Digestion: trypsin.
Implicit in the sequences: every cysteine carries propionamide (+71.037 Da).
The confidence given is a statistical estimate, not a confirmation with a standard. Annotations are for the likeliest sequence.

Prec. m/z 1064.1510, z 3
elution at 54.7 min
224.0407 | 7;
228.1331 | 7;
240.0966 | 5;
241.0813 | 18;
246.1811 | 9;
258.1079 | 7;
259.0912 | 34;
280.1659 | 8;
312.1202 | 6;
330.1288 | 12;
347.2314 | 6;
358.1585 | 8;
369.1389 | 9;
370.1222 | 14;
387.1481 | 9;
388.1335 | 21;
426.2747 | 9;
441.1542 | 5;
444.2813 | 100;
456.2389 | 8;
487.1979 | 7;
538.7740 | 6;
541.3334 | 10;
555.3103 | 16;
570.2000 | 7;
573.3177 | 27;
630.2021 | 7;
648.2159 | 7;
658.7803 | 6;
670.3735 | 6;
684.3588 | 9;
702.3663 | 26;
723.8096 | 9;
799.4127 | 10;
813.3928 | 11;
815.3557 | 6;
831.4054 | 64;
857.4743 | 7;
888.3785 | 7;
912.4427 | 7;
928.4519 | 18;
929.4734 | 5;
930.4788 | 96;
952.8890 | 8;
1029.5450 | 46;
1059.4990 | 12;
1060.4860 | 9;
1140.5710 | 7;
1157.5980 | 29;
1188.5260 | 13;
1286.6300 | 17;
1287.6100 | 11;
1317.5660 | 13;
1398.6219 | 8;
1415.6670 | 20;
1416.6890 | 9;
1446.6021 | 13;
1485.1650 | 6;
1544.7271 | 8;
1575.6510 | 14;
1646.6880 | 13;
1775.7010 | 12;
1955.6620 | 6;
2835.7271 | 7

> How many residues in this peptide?
27 residues long.

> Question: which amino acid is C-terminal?
K, that is, lysine.

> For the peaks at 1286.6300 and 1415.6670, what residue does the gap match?
For a gap of 129.0370, the match is glutamate (E), with residue mass 129.0426.

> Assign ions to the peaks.
| m/z | ion |
|---|---|
| 246.18 | y2 +VK |
| 347.23 | y3 +T |
| 444.28 | y4 +P |
| 573.32 | y5 +E |
| 702.37 | y6 +E |
| 831.41 | y7 +E |
| 930.48 | y8 +V |
| 1029.55 | y9 +V |
| 1157.60 | y10 +Q |
| 1286.63 | y11 +E |
| 1415.67 | y12 +E |
| 1544.73 | y13 +E |
| 541.33 | b5 |
| 670.37 | b6 +E |
| 799.41 | b7 +E |
| 928.45 | b8 +E |
| 1059.50 | b9 +M |
| 1188.53 | b10 +E |
| 1317.57 | b11 +E |
| 1446.60 | b12 +E |
| 723.81 | b12^2 |
| 1575.65 | b13 +E |
| 1646.69 | b14 +A |
| 888.38 | b15^2 +E |
| 952.89 | b16^2 +E |
| 426.27 | y4-H2O |
| 555.31 | y5-H2O |
| 684.36 | y6-H2O |
| 813.39 | y7-H2O |
| 1140.57 | y10-NH3 |
| 815.36 | b14-NH3^2 |
| 228.13 | int. QV |
| 240.10 | int. EQ-H2O |
| 241.08 | int. EE-H2O |
| 258.11 | int. EQ |
| 259.09 | int. EE |
| 330.13 | int. EEA |
| 358.16 | int. EVE |
| 369.14 | int. EEQ-H2O |
| 370.12 | int. EEE-H2O |
| 387.15 | int. EEQ |
| 388.13 | int. EEE |
| 456.24 | int. EQVV |
| 487.20 | int. EVEE |

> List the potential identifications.
IKAEVEEEMEEEEAEEEQVVEEEPTVK [0.99]

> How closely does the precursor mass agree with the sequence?
The m/z calculates to 1064.1500, so the error is +0.9 ppm.

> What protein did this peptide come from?
Nucleolar protein 58 (Nop58, Q6DFW4), residues 466 to 492.

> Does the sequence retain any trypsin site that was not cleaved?
n = 1; after K2.